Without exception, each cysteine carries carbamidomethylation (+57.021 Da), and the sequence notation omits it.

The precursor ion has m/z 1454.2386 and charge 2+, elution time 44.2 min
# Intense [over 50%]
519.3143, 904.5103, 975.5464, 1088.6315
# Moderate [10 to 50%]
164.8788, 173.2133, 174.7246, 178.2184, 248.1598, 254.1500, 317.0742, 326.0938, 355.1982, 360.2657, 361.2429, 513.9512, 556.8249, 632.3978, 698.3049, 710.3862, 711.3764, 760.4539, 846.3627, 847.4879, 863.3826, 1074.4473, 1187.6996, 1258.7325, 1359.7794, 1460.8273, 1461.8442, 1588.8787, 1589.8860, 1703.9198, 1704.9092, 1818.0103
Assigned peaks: [(248.1598, "y2"), (254.1500, "b3-H2O"), (361.2429, "y3"), (519.3143, "y5"), (632.3978, "y6"), (698.3049, "b7-H2O"), (760.4539, "y7"), (846.3627, "b8-NH3"), (847.4879, "y8"), (863.3826, "b8"), (904.5103, "y9"), (975.5464, "y10"), (1074.4473, "b10-NH3"), (1088.6315, "y11"), (1187.6996, "y12"), (1258.7325, "y13"), (1359.7794, "y14"), (1460.8273, "y15"), (1588.8787, "y17"), (1589.8860, "y17 isotope"), (1703.9198, "y18"), (1704.9092, "y18 isotope")]
Matches:
* ASIDNTNFNNIDGATTAVLAGSQIGTLTK	99%
Modifications: none; Elemental formula: C123H203N35O46; Backbone bonds with an ion: 16 of 28; Species: Flavobacterium johnsoniae; Neutral mass: 2906.463 Da

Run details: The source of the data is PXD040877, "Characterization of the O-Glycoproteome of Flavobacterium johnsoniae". Organism: Flavobacterium johnsoniae UW101. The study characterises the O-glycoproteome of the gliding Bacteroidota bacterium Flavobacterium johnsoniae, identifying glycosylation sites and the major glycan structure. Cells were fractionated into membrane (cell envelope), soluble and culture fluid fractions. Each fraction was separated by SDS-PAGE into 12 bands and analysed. Recorded for this sample: strain: UW101; extract: SDS-PAGE gel bands, trypsin digest. The peptides come from proteins digested with trypsin. Instrument of acquisition: Orbitrap Fusion Lumos.